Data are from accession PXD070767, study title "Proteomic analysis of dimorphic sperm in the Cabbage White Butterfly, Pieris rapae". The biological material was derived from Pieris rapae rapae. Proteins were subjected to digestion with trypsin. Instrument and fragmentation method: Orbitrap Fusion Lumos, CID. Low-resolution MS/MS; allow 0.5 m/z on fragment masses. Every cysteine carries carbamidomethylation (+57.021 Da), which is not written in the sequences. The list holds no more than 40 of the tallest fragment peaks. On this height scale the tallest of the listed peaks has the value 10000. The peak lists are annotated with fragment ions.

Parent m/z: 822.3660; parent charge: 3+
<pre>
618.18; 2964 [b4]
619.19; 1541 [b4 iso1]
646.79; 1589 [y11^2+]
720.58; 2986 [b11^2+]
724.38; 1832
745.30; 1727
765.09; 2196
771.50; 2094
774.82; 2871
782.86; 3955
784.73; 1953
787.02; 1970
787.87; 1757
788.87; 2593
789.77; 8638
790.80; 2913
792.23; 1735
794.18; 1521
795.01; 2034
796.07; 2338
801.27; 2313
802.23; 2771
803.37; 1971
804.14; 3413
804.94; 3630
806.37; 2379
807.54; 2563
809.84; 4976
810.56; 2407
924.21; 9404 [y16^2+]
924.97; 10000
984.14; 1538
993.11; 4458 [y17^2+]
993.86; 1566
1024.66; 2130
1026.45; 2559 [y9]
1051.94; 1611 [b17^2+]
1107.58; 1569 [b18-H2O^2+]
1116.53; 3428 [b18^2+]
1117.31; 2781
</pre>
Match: MYWHPDLTEEHYCVGALESK (fairly high, 85%)
Modified residues: only the fixed ones
Theoretical neutral mass: 2464.0828 Da
Matched intensity: 27%
Cleavages seen: 6 of 19
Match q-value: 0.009
Neutral mass: 2464.076 Da